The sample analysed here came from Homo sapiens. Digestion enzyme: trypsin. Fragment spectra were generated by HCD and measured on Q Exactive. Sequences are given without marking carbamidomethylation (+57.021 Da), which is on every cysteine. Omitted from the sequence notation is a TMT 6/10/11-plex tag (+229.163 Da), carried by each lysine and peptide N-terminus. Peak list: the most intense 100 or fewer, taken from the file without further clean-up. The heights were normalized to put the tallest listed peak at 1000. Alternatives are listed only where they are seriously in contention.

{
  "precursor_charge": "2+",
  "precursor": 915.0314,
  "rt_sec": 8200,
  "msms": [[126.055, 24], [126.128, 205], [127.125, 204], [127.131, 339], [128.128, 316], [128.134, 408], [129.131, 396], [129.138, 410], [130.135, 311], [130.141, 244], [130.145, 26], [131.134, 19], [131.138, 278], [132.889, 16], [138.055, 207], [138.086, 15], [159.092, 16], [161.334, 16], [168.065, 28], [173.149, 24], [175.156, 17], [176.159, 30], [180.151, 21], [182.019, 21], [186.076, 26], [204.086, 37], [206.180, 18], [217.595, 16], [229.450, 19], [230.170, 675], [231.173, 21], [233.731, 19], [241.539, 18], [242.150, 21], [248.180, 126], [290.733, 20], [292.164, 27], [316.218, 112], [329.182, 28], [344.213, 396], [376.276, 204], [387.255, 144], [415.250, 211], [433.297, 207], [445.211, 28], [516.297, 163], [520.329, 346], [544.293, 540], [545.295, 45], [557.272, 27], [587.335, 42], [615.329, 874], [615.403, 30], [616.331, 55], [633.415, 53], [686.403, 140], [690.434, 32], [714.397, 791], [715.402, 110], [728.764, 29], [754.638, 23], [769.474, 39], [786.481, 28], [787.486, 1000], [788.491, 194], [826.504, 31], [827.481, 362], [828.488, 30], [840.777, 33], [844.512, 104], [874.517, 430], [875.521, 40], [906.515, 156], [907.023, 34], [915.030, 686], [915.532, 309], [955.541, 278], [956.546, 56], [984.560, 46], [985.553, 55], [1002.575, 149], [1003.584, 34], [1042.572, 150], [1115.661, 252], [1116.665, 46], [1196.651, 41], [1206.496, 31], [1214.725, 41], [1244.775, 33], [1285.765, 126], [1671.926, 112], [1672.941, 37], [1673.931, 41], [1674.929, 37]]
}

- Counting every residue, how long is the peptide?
  Residue count: 14.

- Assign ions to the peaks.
  - 126.128: reporter ion
- 127.125: reporter ion
- 127.131: reporter ion
- 128.128: reporter ion
- 128.134: reporter ion
- 129.131: reporter ion
- 129.138: reporter ion
- 130.135: reporter ion
- 130.141: reporter ion
- 130.145: reporter ion
- 131.134: reporter ion
- 131.138: reporter ion
- 230.170: intact tag
- 231.173: intact tag 13C
- 242.150: LQ internal
- 316.218: a1
- 329.182: LQS internal
- 344.213: b1
- 376.276: y1
- 387.255: a2
- 415.250: b2
- 433.297: y2
- 516.297: a3
- 520.329: y3
- 544.293: b3
- 545.295: b3 13C
- 587.335: a4
- 615.329: b4
- 615.403: y4-H2O
- 616.331: b4 13C
- 633.415: y4
- 686.403: a5
- 690.434: y5
- 714.397: b5
- 715.402: b5 13C
- 769.474: y6-H2O
- 787.486: y6
- 788.491: y6 13C
- 827.481: b6
- 828.488: b6 13C
- 874.517: y7
- 875.521: y7 13C
- 906.515: p-NH3^2+
- 907.023: p-NH3^2+ 13C
- 915.030: p^2+
- 915.532: p^2+ 13C
- 955.541: b7
- 956.546: b7 13C
- 984.560: y8-H2O
- 985.553: y8-NH3
- 1002.575: y8
- 1003.584: y8 13C
- 1042.572: b8
- 1115.661: y9
- 1116.665: y9 13C
- 1196.651: b10
- 1214.725: y10
- 1285.765: y11

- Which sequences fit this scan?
  #1 NAEAVLQSPGLSGK 99%

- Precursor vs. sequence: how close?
  The m/z calculates to 915.0303, so the error is +1.2 ppm.